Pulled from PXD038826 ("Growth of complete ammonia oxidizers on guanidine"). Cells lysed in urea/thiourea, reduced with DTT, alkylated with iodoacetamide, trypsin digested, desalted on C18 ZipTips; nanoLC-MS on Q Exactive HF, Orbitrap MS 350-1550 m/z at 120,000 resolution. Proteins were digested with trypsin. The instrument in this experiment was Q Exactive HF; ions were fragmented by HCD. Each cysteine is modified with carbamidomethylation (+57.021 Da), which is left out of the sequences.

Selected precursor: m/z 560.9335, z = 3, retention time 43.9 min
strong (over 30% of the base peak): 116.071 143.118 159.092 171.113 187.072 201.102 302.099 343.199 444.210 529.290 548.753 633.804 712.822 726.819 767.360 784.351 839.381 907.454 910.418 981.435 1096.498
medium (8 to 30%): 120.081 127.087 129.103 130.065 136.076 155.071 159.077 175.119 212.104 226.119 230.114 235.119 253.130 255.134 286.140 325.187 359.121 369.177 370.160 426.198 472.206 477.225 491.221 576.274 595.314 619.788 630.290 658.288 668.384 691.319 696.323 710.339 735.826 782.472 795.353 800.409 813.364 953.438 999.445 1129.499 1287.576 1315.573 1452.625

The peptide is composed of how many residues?
Peptide length = 14 residues.

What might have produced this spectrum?
IGEDGLWAEDRWHP
How sure: 0.99

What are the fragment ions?
* 910.418 = y(7)
* 1096.498 = y(8)
* 159.092 = imm. W
* 116.071 = y(1)
* 171.113 = b(2)
* 444.210 = a(5)
* 784.351 = y(13)^2
* 302.099 = int GED
* 143.118 = a(2)
* 839.381 = y(6)
* 548.753 = y(8)^2
* 633.804 = y(10)^2
* 595.314 = y(4)
* 953.438 = b(9)-H2O
* 710.339 = y(5)
* 472.206 = b(5)
* 235.119 = y(2)-H2O
* 359.121 = int GEDG
* 253.130 = y(2)
* 286.140 = int DGL
* 691.319 = y(11)^2